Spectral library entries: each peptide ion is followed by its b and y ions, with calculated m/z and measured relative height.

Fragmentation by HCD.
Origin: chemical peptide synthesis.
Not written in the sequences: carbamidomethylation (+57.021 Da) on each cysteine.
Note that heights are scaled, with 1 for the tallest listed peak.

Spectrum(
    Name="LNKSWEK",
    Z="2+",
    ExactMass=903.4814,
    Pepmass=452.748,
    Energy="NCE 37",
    peakList=[(147.113,0.970,"y1"),(228.134,0.110,"b2"),(276.155,0.580,"y2"),(396.206,0.150,"y6(2+)"),(462.235,0.550,"y3"),(549.267,1.000,"y4"),(677.362,0.550,"y5"),(791.405,0.570,"y6")]
)

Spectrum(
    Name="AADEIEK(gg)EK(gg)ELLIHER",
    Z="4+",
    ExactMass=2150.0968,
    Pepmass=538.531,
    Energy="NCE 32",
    peakList=[(143.081,0.570,"b2"),(175.119,0.180,"y1"),(221.114,0.150,"y3(2+)"),(258.108,0.220,"b3"),(277.656,0.100,"y4(2+)"),(304.162,0.210,"y2"),(334.198,0.120,"y5(2+)"),(387.151,0.130,"b4"),(390.740,0.110,"y6(2+)"),(441.220,0.950,"y3"),(455.261,0.040,"y7(2+)"),(508.283,0.110,"y10(3+)"),(551.297,0.170,"y11(3+)"),(554.305,1.000,"y4"),(576.330,0.170,"y8(2+)"),(588.992,0.270,"y12(3+)"),(640.852,0.210,"y9(2+)"),(667.389,0.750,"y5"),(670.348,0.290,"y14(3+)"),(694.027,0.060,"y15(3+)"),(761.920,0.370,"y10(2+)"),(780.473,0.430,"y6"),(826.442,0.560,"y11(2+)"),(882.984,0.350,"y12(2+)"),(909.515,0.250,"y7"),(947.505,0.060,"y13(2+)"),(1151.653,0.080,"y8"),(1280.696,0.080,"y9")]
)

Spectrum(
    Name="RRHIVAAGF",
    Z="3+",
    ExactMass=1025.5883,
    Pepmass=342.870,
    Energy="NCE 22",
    peakList=[(166.086,0.210,"y1"),(223.108,0.080,"y2"),(331.714,0.020,"b5(2+)"),(367.233,0.110,"b6(2+)"),(402.751,0.270,"b7(2+)"),(431.262,1.000,"b8(2+)")]
)

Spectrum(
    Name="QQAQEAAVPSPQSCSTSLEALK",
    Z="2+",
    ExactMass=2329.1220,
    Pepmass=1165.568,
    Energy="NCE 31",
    peakList=[(257.124,0.070,"b2"),(328.162,0.110,"b3"),(456.220,0.020,"b4"),(460.277,0.020,"y4"),(656.300,0.020,"b6"),(727.337,0.100,"b7"),(761.440,0.030,"y7"),(826.405,0.070,"b8"),(848.472,0.030,"y8"),(1095.535,0.070,"y10"),(1320.646,0.220,"y12"),(1504.731,1.000,"y14"),(1603.800,0.130,"y15"),(1674.837,0.030,"y16"),(1745.874,0.030,"y17")]
)

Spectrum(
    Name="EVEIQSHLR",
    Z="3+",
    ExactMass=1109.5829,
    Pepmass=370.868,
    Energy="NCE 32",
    peakList=[(175.119,0.420,"y1"),(213.135,0.220,"y3(2+)"),(229.118,0.060,"b2"),(256.651,0.180,"y4(2+)"),(288.203,0.450,"y2"),(320.680,0.080,"y5(2+)"),(377.222,0.090,"y6(2+)"),(425.262,0.340,"y3"),(441.743,0.030,"y7(2+)"),(512.294,1.000,"y4"),(640.353,0.730,"y5"),(753.437,0.050,"y6"),(882.479,0.010,"y7")]
)

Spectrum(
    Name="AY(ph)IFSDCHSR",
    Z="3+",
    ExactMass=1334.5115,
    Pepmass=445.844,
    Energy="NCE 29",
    peakList=[(175.119,0.150,"y1"),(200.109,0.080,"y3(2+)"),(262.151,0.320,"y2"),(280.124,0.280,"y4(2+)"),(315.074,1.000,"b2"),(337.637,0.110,"y5(2+)"),(381.153,0.410,"y6(2+)"),(399.210,0.260,"y3"),(428.158,0.270,"b3"),(454.688,0.680,"y7(2+)"),(511.230,0.170,"y8(2+)"),(559.241,0.290,"y4"),(575.227,0.030,"b4"),(632.744,0.100,"y9(2+)"),(674.267,0.250,"y5"),(761.299,0.850,"y6"),(908.368,0.500,"y7")]
)

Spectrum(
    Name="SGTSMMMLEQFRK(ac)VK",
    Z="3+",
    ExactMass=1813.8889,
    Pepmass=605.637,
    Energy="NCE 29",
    peakList=[(145.061,0.160,"b2"),(147.113,0.100,"y1"),(246.108,0.130,"b3"),(246.181,0.010,"y2"),(333.140,0.010,"b4"),(416.287,0.010,"y3"),(424.261,0.040,"y6(2+)"),(488.782,0.090,"y7(2+)"),(545.324,0.220,"y8(2+)"),(572.388,0.030,"y4"),(610.845,0.550,"y9(2+)"),(676.365,1.000,"y10(2+)"),(719.456,0.050,"y5"),(741.885,0.690,"y11(2+)"),(785.401,0.860,"y12(2+)"),(835.925,0.210,"y13(2+)"),(847.515,0.090,"y6"),(864.436,0.120,"y14(2+)"),(976.557,0.130,"y7"),(1089.641,0.090,"y8"),(1220.682,0.040,"y9"),(1351.723,0.010,"y10")]
)

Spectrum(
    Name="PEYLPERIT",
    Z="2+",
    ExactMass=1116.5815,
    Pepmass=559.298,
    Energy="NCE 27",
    peakList=[(120.066,0.010,"y1"),(227.103,0.520,"b2"),(308.177,0.020,"y5(2+)"),(389.251,0.030,"y3"),(390.166,0.480,"b3"),(443.227,0.050,"b7(2+)"),(499.769,0.070,"b8(2+)"),(503.250,0.180,"b4"),(518.293,0.020,"y4"),(615.346,1.000,"y5"),(728.430,0.220,"y6"),(891.493,0.530,"y7"),(1020.536,0.160,"y8")]
)

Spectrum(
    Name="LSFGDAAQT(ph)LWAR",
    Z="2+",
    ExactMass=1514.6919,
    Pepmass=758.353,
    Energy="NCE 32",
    peakList=[(175.119,0.600,"y1"),(201.123,0.670,"b2"),(246.156,0.790,"y2"),(432.235,0.940,"y3"),(545.319,0.580,"y4"),(925.429,0.970,"y7"),(996.466,1.000,"y8"),(1111.493,0.350,"y9"),(1168.515,0.980,"y10")]
)

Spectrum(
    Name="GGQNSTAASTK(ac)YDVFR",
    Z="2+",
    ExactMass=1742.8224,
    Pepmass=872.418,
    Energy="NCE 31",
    peakList=[(115.050,0.070,"b2"),(175.119,0.100,"y1"),(243.109,0.200,"b3"),(322.187,0.120,"y2"),(357.152,0.090,"b4"),(421.256,0.220,"y3"),(444.184,0.080,"b5"),(536.283,0.160,"y4"),(545.231,0.020,"b6"),(616.269,0.030,"b7"),(687.306,0.040,"b8"),(699.346,0.210,"y5"),(774.338,0.010,"b9"),(869.452,0.190,"y6"),(970.499,0.310,"y7"),(1057.531,0.970,"y8"),(1128.568,1.000,"y9"),(1199.605,0.820,"y10"),(1300.653,0.520,"y11"),(1387.685,0.310,"y12"),(1501.728,0.140,"y13")]
)

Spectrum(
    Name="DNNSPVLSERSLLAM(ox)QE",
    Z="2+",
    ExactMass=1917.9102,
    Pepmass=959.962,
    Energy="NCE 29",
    peakList=[(148.060,0.050,"y1"),(230.077,0.830,"b2"),(276.119,0.860,"y2"),(344.120,0.430,"b3"),(423.154,1.000,"y3"),(431.152,0.800,"b4"),(494.192,0.390,"y4"),(528.205,0.050,"b5"),(607.276,0.210,"y5"),(627.273,0.150,"b6"),(656.828,0.050,"b12(2+)"),(696.364,0.040,"y12(2+)"),(713.370,0.040,"b13(2+)"),(720.360,0.030,"y6"),(740.357,0.180,"b7"),(744.890,0.180,"y13(2+)"),(748.889,0.060,"b14(2+)"),(822.406,0.060,"b15(2+)"),(827.389,0.040,"b8"),(886.436,0.050,"b16(2+)"),(963.493,0.240,"y8"),(1092.535,0.240,"y9"),(1112.533,0.120,"b10"),(1179.567,0.740,"y10"),(1199.565,0.070,"b11"),(1292.651,0.390,"y11"),(1312.649,0.280,"b12"),(1391.720,0.070,"y12"),(1425.733,0.550,"b13"),(1488.773,0.390,"y13"),(1496.770,0.210,"b14")]
)

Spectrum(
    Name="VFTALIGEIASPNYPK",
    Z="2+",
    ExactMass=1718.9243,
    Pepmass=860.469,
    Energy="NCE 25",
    peakList=[(147.113,0.010,"y1"),(244.166,0.330,"y2"),(247.144,0.080,"b2"),(348.192,0.080,"b3"),(407.229,0.050,"y3"),(419.229,0.130,"b4"),(521.272,0.010,"y4"),(532.313,0.390,"b5"),(618.325,0.280,"y5"),(645.397,0.200,"b6"),(702.419,0.040,"b7"),(705.357,0.450,"y6"),(737.401,0.010,"y14(2+)"),(776.394,0.320,"y7"),(831.461,0.130,"b8"),(889.478,0.180,"y8"),(944.545,0.070,"b9"),(1015.582,0.060,"b10"),(1018.520,0.160,"y9"),(1075.542,1.000,"y10"),(1102.614,0.030,"b11"),(1188.626,0.380,"y11"),(1301.710,0.100,"y12"),(1372.747,0.040,"y13"),(1473.795,0.040,"y14"),(1476.773,0.040,"b14")]
)

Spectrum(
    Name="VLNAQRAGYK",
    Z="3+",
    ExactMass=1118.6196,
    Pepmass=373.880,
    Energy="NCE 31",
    peakList=[(147.113,1.000,"y1"),(213.160,0.137,"b2"),(310.176,0.196,"y2"),(367.198,0.157,"y3"),(397.219,0.608,"y7(2+)"),(438.235,0.177,"y4"),(454.241,0.980,"y8(2+)"),(510.783,0.353,"y9(2+)"),(594.336,0.314,"y5"),(722.394,0.627,"y6"),(793.432,0.921,"y7"),(907.474,0.392,"y8")]
)